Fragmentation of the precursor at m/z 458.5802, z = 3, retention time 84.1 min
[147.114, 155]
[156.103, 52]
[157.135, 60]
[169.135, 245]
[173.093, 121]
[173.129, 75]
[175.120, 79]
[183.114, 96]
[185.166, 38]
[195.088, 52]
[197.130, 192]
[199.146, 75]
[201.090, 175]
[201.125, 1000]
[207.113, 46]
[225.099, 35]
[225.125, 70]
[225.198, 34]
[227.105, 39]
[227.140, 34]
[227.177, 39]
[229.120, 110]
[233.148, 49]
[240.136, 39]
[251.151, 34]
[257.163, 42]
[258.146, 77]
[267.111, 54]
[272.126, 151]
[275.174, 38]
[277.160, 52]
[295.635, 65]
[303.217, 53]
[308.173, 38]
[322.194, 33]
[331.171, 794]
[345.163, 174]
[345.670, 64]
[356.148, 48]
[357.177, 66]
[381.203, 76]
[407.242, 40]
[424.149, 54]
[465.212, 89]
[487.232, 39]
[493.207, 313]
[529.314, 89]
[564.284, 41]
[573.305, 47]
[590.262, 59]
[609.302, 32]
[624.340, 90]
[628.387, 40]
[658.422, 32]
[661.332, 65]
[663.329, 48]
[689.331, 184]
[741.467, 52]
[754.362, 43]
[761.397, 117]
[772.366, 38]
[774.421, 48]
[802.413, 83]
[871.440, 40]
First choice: DLAEAIHSYVQK
Reliability: 90%
Competing matches: n/a
Elemental formula: C61H96N16O20
Calculated mass: 1372.6987 Da
Precursor error: +14.6 ppm
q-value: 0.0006
Observed mass: 1372.719 Da
Order taken from the database: D1-L2, A3-I6, S8-V10
Peak assignments: y1 147.11, y2 275.17, y5 624.34, y6 761.40, y6²⁺ 381.20, y10²⁺ 573.31, b2 229.12, y2-H2O 257.16, y2-NH3 258.15, a2 201.13, internal AEA 272.13, internal HSYV 487.23

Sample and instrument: Taxonomy: Bombyx mori. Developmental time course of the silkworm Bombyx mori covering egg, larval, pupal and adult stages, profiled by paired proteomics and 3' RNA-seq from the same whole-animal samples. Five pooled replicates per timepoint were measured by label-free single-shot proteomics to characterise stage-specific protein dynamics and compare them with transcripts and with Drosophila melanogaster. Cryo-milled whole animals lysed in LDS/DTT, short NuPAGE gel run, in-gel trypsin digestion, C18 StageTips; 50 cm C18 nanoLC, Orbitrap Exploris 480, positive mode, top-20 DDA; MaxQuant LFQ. Conditions of this sample: material: whole animal; time: egg, freshly laid (white); stage: egg. enzyme=trypsin. For these measurements the instrument was Orbitrap Exploris 480 and fragmentation was done by HCD.